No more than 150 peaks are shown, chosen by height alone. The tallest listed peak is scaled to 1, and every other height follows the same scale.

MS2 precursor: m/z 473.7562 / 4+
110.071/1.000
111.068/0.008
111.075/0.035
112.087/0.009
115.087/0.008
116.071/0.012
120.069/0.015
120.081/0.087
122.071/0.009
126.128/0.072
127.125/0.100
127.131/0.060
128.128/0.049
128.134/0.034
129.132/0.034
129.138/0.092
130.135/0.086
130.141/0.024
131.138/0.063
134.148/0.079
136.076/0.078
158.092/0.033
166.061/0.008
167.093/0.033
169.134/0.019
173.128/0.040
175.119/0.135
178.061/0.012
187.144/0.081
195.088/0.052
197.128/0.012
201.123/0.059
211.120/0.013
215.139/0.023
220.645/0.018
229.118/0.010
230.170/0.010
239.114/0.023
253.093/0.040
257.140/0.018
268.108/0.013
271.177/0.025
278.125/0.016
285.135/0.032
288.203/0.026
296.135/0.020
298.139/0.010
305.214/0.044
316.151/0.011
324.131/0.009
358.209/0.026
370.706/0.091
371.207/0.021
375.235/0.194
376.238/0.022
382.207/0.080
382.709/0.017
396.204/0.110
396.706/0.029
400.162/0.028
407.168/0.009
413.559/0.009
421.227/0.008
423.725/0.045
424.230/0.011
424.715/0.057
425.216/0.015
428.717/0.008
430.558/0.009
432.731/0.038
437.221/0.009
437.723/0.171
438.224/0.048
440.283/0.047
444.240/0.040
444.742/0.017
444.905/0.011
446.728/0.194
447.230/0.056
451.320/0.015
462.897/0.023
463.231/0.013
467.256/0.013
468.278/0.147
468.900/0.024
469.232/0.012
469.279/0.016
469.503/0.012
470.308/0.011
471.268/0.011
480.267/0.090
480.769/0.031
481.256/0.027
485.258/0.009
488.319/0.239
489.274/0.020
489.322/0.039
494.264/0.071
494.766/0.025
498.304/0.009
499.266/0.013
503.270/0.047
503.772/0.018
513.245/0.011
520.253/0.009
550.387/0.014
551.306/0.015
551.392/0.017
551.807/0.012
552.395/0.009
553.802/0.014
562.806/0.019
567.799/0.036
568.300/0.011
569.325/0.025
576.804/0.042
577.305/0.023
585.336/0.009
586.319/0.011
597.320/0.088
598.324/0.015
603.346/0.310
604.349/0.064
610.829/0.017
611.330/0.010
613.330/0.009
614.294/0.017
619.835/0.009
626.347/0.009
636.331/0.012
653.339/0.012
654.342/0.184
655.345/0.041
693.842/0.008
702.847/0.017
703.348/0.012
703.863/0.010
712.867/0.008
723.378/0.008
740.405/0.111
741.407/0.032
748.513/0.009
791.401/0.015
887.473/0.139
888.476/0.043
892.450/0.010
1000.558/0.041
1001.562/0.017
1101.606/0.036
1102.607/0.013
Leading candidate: (+304.21)-YEGHTIFHDISLR, probability 0.99
Modifications: a TMTpro tag on the N-terminus; Calculated mass: 1890.9913 Da; Explained intensity: 88%; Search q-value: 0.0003; Source protein: Small ribosomal subunit protein uS5m (Mrps5, Q99N87); Organism: Mus musculus
Annotated peaks:
- 175.119: y1
- 288.203: y2
- 375.235: y3
- 488.319: y4
- 603.346: y5
- 740.405: y6
- 370.706: y6^2+
- 887.473: y7
- 444.240: y7^2+
- 1000.558: y8
- 1101.606: y9
- 551.306: y9^2+
- 619.835: y10^2+
- 413.559: y10^3+
- 712.867: y12^2+
- 468.278: b1
- 597.320: b2
- 654.342: b3
- 791.401: b4
- 396.204: b4^2+
- 892.450: b5
- 446.728: b5^2+
- 503.270: b6^2+
- 576.804: b7^2+
- 430.558: b8^3+
- 702.847: b9^2+
- 468.900: b9^3+
- 158.092: y1-NH3
- 271.177: y2-NH3
- 358.209: y3-NH3
- 470.308: y4-H2O
- 585.336: y5-H2O
- 586.319: y5-NH3
- 723.378: y6-NH3
- 610.829: y10-H2O^2+
- 703.863: y12-H2O^2+
- 636.331: b3-H2O
- 437.723: b5-H2O^2+
- 494.264: b6-H2O^2+
- 567.799: b7-H2O^2+
- 693.842: b9-H2O^2+
- 440.283: a1
- 569.325: a2
- 626.347: a3
- 469.503: precursor-NH3^4+
- 167.093: internal-GH-CO
- 173.128: internal-IS-CO
- 187.144: internal-TI-CO
- 195.088: internal-GH
- 197.128: internal-TI-H2O
- 201.123: internal-IS
- 211.120: internal-HT-CO
- 215.139: internal-TI
- 229.118: internal-DI
- 239.114: internal-HT
- 253.093: internal-HD
- 257.140: internal-FH-CO
- 278.125: internal-GHT-H2O
- 285.135: internal-FH
- 296.135: internal-GHT
- 298.139: internal-DIS-H2O
- 316.151: internal-DIS
- 324.131: internal-EGH
- 400.162: internal-FHD
- 499.266: internal-HTIF
- 513.245: internal-IFHD
- 110.071: imm H
- 112.087: imm R-NH3
- 120.081: imm F
- 136.076: imm Y
- 305.214: cleaved tag
- 126.128: reporter
- 127.125: reporter
- 127.131: reporter
- 128.128: reporter
- 128.134: reporter
- 129.132: reporter
- 129.138: reporter
- 130.135: reporter
- 130.141: reporter
- 131.138: reporter
- 134.148: reporter
- 111.075: imm H M+1
- 371.207: y6^2+ M+1
- 376.238: y3 M+1
- 396.706: b4^2+ M+1
- 438.224: b5-H2O^2+ M+1
- 444.742: y7^2+ M+1
- 447.230: b5^2+ M+1
- 469.232: b9^3+ M+1
- 469.279: b1 M+1
- 489.322: y4 M+1
- 494.766: b6-H2O^2+ M+1
- 503.772: b6^2+ M+1
- 551.807: y9^2+ M+1
- 568.300: b7-H2O^2+ M+1
- 577.305: b7^2+ M+1
- 598.324: b2 M+1
- 604.349: y5 M+1
- 611.330: y10-H2O^2+ M+1
- 655.345: b3 M+1
- 703.348: b9^2+ M+1
- 741.407: y6 M+1
- 888.476: y7 M+1
- 1001.562: y8 M+1
- 1102.607: y9 M+1

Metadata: The study's record names Acyrthosiphon pisum and Mus musculus. Experimental condition: material: tissue membrane protein fraction (pooled TMT mix of six tissues); tmt channels: kidney, heart, brain, liver, brown adipose tissue, white adipose tissue (2 replicates each), tissue mixture; extract: SDC-ACE enriched de-palmitoylated peptides; method: TMTpro labelling, high pH RP fractionation, Orbitrap Exploris 480, HCD; fraction: high pH fraction 05. The peptides result from digestion with trypsin. Fragmentation method: HCD.